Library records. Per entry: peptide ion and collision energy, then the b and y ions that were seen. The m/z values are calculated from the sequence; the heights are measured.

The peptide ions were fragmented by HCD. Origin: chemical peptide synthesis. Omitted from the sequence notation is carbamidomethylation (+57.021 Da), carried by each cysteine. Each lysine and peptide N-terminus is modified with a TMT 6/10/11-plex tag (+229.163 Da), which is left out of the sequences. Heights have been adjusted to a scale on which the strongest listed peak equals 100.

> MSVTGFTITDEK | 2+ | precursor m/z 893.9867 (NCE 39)
361.211 [66] (b(1))
376.276 [60] (y(1))
448.243 [84] (b(2))
505.318 [100] (y(2))
547.311 [42] (b(3))
620.345 [22] (y(3))
648.359 [26] (b(4))
705.380 [24] (b(5))
721.393 [30] (y(4))
834.477 [13] (y(5))
852.449 [21] (b(6))
935.525 [20] (y(6))
953.496 [20] (b(7))
1066.580 [8] (b(8))
1082.593 [6] (y(7))
1139.615 [15] (y(8))
1167.628 [4] (b(9))
1240.662 [17] (y(9))
1282.655 [16] (b(10))
1339.731 [4] (y(10))
1411.698 [4] (b(11))
1426.763 [8] (y(11))

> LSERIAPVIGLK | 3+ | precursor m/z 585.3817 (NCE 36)
343.254 [36] (b(1))
358.219 [40] (b(4)²⁺)
376.276 [100] (y(1))
414.761 [5] (b(5)²⁺)
428.297 [6] (y(6)²⁺)
450.279 [26] (b(6)²⁺)
489.360 [27] (y(2))
498.806 [5] (b(7)²⁺)
546.381 [98] (y(3))
548.340 [42] (b(8)²⁺)
559.329 [20] (b(3))
598.408 [8] (y(9)²⁺)
604.882 [24] (b(9)²⁺)
633.393 [22] (b(10)²⁺)
659.465 [57] (y(4))
689.935 [18] (b(11)²⁺)
706.445 [31] (y(11)²⁺)
758.534 [7] (y(5))
855.586 [42] (y(6))
899.551 [7] (b(6))
926.624 [8] (y(7))
1095.672 [18] (b(8))

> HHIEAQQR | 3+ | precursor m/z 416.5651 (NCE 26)
175.119 [3] (y(1))
252.648 [66] (b(2)²⁺)
309.190 [28] (b(3)²⁺)
367.229 [41] (b(1))
373.711 [24] (b(4)²⁺)
409.230 [6] (b(5)²⁺)
431.236 [4] (y(3))
441.233 [15] (y(7)²⁺)
473.259 [4] (b(6)²⁺)
502.273 [33] (y(4))
504.288 [67] (b(2))
631.316 [100] (y(5))
744.400 [25] (y(6))

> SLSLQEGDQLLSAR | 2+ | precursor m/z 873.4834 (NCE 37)
175.119 [47] (y(1))
246.156 [7] (y(2))
317.202 [64] (b(1))
333.188 [15] (y(3))
430.286 [39] (b(2))
446.272 [12] (y(4))
517.318 [62] (b(3))
559.356 [8] (y(5))
630.402 [40] (b(4))
687.415 [100] (y(6))
758.461 [46] (b(5))
802.442 [5] (y(7))
859.463 [38] (y(8))
887.504 [25] (b(6))
944.525 [7] (b(7))
988.506 [20] (y(9))
1059.552 [44] (b(8))
1116.564 [16] (y(10))
1187.611 [26] (b(9))
1229.648 [14] (y(11))
1300.695 [14] (b(10))
1316.680 [34] (y(12))
1429.765 [18] (y(13))
1571.848 [12] (b(13))

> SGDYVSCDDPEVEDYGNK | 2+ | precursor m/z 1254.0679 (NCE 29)
317.202 [3] (b(1))
374.224 [2] (b(2))
376.276 [10] (y(1))
489.251 [35] (b(3))
490.319 [5] (y(2))
547.340 [12] (y(3))
652.314 [11] (b(4))
710.403 [40] (y(4))
751.382 [20] (b(5))
825.430 [12] (y(5))
838.414 [6] (b(6))
954.473 [10] (y(6))
998.445 [2] (b(7))
1053.541 [8] (y(7))
1113.472 [26] (b(8))
1182.584 [2] (y(8))
1228.499 [100] (b(9))
1279.637 [97] (y(9))
1394.664 [20] (y(10))
1454.594 [7] (b(11))
1509.691 [3] (y(11))
1553.663 [5] (b(12))
1669.721 [4] (y(12))
1682.705 [4] (b(13))
1756.753 [11] (y(13))
1797.732 [11] (b(14))
1855.822 [2] (y(14))

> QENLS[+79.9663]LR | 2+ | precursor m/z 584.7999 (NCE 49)
175.119 [100] (y(1))
288.203 [17] (y(2))
358.229 [45] (b(1))
487.271 [46] (b(2))
601.314 [41] (b(3))
714.398 [8] (b(4))

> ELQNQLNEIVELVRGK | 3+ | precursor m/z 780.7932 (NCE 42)
359.213 [100] (b(1))
376.276 [63] (y(1))
401.279 [17] (y(5)²⁺)
433.297 [53] (y(2))
472.297 [58] (b(2))
515.335 [12] (y(7)²⁺)
571.877 [17] (y(8)²⁺)
600.355 [54] (b(3))
636.398 [8] (y(9)²⁺)
688.467 [8] (y(4))
693.419 [8] (y(10)²⁺)
714.398 [33] (b(4))
749.961 [10] (y(11)²⁺)
801.551 [14] (y(5))
813.991 [9] (y(12)²⁺)
842.457 [36] (b(5))
930.593 [16] (y(6))
955.541 [16] (b(6))
1029.662 [20] (y(7))
1069.584 [11] (b(7))
1271.788 [7] (y(9))
1385.831 [12] (y(10))

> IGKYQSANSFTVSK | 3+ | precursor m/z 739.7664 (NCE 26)
343.254 [26] (b(1))
376.276 [30] (y(1))
379.270 [13] (b(3)²⁺)
405.750 [2] (y(5)²⁺)
460.802 [15] (b(4)²⁺)
463.308 [89] (y(2))
524.831 [40] (b(5)²⁺)
562.376 [53] (y(3))
568.347 [32] (b(6)²⁺)
603.866 [53] (b(7)²⁺)
660.887 [83] (b(8)²⁺)
663.424 [85] (y(4))
704.403 [100] (b(9)²⁺)
757.534 [4] (b(3))
777.938 [87] (b(10)²⁺)
810.492 [34] (y(5))
828.461 [55] (b(11)²⁺)
877.996 [38] (b(12)²⁺)
897.524 [17] (y(6))
938.022 [23] (y(13)²⁺)
1011.567 [13] (y(7))
1082.604 [6] (y(8))
1169.636 [4] (y(9))

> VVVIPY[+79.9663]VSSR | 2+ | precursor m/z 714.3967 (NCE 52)
175.119 [52] (y(1))
262.151 [19] (y(2))
329.239 [99] (b(1))
349.183 [13] (y(3))
428.307 [100] (b(2))
448.251 [7] (y(4))
527.375 [69] (b(3))
640.460 [19] (b(4))
788.334 [7] (y(6))
901.418 [2] (y(7))

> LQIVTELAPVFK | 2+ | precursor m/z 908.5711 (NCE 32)
376.276 [27] (y(1))
471.313 [46] (b(2))
523.344 [25] (y(2))
584.397 [63] (b(3))
622.413 [2] (y(3))
683.465 [44] (b(4))
719.465 [100] (y(4))
784.513 [17] (b(5))
790.502 [35] (y(5))
903.586 [21] (y(6))
913.556 [28] (b(6))
1026.640 [26] (b(7))
1032.629 [11] (y(7))
1097.677 [37] (b(8))
1133.677 [25] (y(8))
1232.745 [20] (y(9))
1293.798 [3] (b(10))
1345.829 [7] (y(10))
1440.866 [1] (b(11))